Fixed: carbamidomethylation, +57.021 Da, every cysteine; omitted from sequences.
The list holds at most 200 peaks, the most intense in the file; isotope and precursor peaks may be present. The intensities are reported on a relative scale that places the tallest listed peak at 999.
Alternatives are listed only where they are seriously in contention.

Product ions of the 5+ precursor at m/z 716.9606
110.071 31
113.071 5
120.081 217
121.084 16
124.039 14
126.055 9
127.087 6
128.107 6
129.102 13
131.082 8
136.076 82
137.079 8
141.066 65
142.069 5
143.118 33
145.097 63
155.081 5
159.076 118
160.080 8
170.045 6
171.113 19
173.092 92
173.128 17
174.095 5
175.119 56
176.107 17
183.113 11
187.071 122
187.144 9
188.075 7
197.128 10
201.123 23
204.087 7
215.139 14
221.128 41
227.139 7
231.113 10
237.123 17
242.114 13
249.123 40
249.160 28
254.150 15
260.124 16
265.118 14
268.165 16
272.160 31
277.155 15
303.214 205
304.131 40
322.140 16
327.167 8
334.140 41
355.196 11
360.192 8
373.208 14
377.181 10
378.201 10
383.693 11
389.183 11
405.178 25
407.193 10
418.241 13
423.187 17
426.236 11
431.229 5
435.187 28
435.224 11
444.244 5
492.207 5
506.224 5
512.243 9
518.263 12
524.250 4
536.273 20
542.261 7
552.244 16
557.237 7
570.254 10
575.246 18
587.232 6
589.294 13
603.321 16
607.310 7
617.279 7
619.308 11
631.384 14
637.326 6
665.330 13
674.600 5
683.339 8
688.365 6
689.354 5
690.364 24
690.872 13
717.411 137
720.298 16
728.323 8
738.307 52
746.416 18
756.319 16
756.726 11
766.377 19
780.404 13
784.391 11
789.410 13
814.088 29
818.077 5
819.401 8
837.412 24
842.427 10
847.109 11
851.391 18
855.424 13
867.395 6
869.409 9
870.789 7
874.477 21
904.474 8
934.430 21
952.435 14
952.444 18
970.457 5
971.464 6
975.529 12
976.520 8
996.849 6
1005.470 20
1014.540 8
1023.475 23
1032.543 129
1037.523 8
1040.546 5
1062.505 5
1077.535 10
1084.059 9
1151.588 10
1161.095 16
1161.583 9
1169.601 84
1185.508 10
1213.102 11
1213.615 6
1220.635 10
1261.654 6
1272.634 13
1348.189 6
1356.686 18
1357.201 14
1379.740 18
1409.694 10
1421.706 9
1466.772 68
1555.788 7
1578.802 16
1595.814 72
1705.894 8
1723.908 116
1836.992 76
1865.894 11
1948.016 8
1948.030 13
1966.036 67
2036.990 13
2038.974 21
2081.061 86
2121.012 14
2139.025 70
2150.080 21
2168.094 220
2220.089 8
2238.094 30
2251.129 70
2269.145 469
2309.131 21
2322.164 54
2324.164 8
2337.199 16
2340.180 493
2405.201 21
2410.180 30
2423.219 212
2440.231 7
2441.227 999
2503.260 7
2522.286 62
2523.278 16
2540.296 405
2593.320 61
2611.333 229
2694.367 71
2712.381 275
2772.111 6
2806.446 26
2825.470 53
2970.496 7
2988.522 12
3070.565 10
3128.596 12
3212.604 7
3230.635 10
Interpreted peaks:
175.119  y1
303.214  y2
418.241  y3
746.416  y6
874.477  y7
975.529  y8
1032.543  y9
1169.601  y10
1379.740  y12
1466.772  y13
1595.814  y14
1723.908  y15
1836.992  y16
1966.036  y17
2081.061  y18
2168.094  y19
2269.145  y20
2340.180  y21
2441.227  y22
2540.296  y23
2611.333  y24
2712.381  y25
1356.686  y25²⁺
2825.470  y26
2988.522  y27
996.849  y27³⁺
187.071  b2
334.140  b3
435.187  b4
492.207  b5
756.319  b7
869.409  b8
970.457  b9
1014.540  y9-H2O
1151.588  y10-H2O
789.410  y14-H2O²⁺
1705.894  y15-H2O
1948.030  y17-H2O
2150.080  y19-H2O
2251.129  y20-H2O
2322.164  y21-H2O
2423.219  y22-H2O
2522.286  y23-H2O
1261.654  y23-H2O²⁺
2593.320  y24-H2O
2694.367  y25-H2O
1348.189  y25-NH3²⁺
2970.496  y27-H2O
3128.596  y29-H2O
3230.635  y30-NH3
575.246  b6-H2O
738.307  b7-H2O
851.391  b8-H2O
952.444  b9-H2O
1023.475  b10-H2O
159.076  a2
407.193  a4
728.323  a7
143.118  internal-AV-CO
145.097  internal-TA-CO
155.081  internal-TA-H2O
171.113  internal-AV
173.092  internal-TA
173.128  internal-VT-CO
183.113  internal-VT-H2O
187.144  internal-IT-CO
197.128  internal-IT-H2O
201.123  internal-VT
215.139  internal-IT
221.128  internal-FT-CO
231.113  internal-FT-H2O
237.123  internal-TY-CO
242.114  internal-TGT-H2O
249.123  internal-FT
249.160  internal-YI-CO
254.150  internal-TAV-H2O
260.124  internal-TGT
265.118  internal-TY
272.160  internal-TAV
277.155  internal-YI
304.131  internal-GTY-H2O
322.140  internal-GTY
360.192  internal-TYI-H2O
373.208  internal-TAVT
378.201  internal-TYI
423.187  internal-TGTY
435.224  internal-GTYI
110.071  imm H
120.081  imm F
136.076  imm Y
121.084  imm F iso1
137.079  imm Y iso1
160.080  a2 iso1
174.095  internal-TA iso1
188.075  b2 iso1
971.464  b9 iso1
2523.278  y23-H2O iso1
Peptide call: GEFTGTYITAVTATSN(+0.98)EIKESPLHGTQNTIN(+0.98)KR, 0.90 / GEFTGTYITAVTATSN(+0.98)EIKESPLHGTQN(+0.98)TINKR, 0.10
Elemental formula: C154H246N42O56 | Theoretical neutral mass: 3579.7693 Da | Bonds covered: 28 of 32 | Protein: Avidin (AVD, P02701) | Species: Gallus gallus

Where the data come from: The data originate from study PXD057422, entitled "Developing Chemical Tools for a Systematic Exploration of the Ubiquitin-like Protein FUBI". This sample is of Homo sapiens origin. Conditions of this sample: strain: HEK293T; material: cell lysate pulldown; extract: neutravidin affinity pulldown. Proteins were proteolysed with trypsin. Spectrometer: Orbitrap Exploris 480. Fragment m/z values are singly charged equivalents where a charge could be assigned, and as recorded otherwise.